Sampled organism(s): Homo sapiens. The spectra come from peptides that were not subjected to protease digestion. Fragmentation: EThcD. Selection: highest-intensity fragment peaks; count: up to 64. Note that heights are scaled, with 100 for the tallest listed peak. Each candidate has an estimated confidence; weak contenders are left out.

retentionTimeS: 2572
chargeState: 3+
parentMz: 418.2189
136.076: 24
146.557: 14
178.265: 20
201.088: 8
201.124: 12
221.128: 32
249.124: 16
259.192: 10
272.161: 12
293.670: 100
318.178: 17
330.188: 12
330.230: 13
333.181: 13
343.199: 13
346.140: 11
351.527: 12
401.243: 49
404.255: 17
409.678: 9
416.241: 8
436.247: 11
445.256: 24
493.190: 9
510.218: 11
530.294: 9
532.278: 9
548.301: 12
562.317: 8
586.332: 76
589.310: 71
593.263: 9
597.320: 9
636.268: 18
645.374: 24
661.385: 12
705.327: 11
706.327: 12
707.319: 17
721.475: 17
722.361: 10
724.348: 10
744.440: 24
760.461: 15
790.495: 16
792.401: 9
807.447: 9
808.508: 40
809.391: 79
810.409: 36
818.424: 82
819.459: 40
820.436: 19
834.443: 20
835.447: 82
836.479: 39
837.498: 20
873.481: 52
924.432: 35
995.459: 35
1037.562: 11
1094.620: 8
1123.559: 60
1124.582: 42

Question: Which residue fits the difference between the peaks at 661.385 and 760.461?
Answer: Delta = 99.076; match: valine (V) (residue mass 99.068).

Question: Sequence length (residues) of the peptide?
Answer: The peptide is 11 residues long.

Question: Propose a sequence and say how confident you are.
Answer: EAYEVLSDAKK
ID confidence: confident

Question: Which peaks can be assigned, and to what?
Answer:
548.301,y5
661.385,y6
760.461,y7
351.527,y9^3
259.192,z2
330.230,z3
445.256,z4
532.278,z5
645.374,z6
744.440,z7
873.481,z8
201.088,b2
493.190,b4
510.218,c4
722.361,c6
809.391,c7
924.432,c8
995.459,c9
1123.559,c10
530.294,y5-H2O
436.247,y8-H2O^2
346.140,b3-H2O
136.076,imm(Y)